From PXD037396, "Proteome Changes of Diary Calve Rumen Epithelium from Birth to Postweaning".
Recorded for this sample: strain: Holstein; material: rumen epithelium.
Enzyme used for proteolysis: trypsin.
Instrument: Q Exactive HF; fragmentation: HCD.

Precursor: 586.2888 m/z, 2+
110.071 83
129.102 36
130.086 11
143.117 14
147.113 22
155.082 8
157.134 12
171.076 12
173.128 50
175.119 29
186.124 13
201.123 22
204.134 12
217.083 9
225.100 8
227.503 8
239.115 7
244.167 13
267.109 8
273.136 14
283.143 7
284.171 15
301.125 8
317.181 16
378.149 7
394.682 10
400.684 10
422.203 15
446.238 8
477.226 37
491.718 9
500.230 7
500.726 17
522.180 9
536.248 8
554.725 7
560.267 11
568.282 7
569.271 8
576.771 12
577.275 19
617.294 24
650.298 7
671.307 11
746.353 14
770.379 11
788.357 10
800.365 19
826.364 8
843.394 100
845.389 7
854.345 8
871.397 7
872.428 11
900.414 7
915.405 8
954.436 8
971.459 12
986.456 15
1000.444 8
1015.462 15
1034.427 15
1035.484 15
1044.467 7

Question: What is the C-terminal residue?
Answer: Arginine (R).

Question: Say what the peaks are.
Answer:
- 175.119: y1 +R
- 446.238: y4 +PSS
- 617.294: y7 +GGG
- 746.353: y8 +E
- 843.394: y9 +P
- 422.203: y9++
- 971.459: y10 +Q
- 201.123: b2 +TV
- 826.364: y9-NH3
- 954.436: y10-NH3
- 477.226: y10-H2O++
- 173.128: a2
- 577.275: precursor-H2O++

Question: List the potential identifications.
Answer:
1) TVQPEGGGPSSR, probability 99%